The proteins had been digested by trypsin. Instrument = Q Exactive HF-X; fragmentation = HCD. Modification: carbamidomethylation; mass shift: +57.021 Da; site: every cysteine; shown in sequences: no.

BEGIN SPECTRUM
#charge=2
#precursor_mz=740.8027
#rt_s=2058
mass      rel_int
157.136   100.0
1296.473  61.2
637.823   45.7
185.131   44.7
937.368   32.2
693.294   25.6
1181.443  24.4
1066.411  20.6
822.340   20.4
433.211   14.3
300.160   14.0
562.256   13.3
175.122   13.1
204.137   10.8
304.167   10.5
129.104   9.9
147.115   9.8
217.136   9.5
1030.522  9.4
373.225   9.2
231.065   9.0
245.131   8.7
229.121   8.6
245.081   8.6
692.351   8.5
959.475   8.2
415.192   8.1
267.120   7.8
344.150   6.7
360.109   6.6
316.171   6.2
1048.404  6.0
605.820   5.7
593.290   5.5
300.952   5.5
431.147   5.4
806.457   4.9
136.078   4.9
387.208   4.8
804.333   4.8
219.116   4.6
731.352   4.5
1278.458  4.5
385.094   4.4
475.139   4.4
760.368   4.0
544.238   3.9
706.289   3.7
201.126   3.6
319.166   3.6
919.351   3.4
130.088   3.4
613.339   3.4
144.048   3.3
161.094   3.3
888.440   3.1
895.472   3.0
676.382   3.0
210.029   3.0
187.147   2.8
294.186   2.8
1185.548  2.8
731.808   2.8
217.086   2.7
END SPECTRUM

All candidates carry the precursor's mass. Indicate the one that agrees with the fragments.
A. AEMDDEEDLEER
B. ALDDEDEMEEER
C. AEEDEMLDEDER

Best fit: B

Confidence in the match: almost certain, 99%
Assignments:
175.122 y1
304.167 y2
433.211 y3
562.256 y4
693.294 y5
822.340 y6
937.368 y7
1066.411 y8
1181.443 y9
1296.473 y10
185.131 b2
300.160 b3
415.192 b4
544.238 b5
919.351 b8
804.333 y6-H2O
1048.404 y8-H2O
1278.458 y10-H2O
157.136 a2
201.126 internal-LD-CO
217.086 internal-DE-CO
229.121 internal-LD
231.065 internal-DD
245.081 internal-DE
344.150 internal-LDD
360.109 internal-DDE
475.139 internal-DDED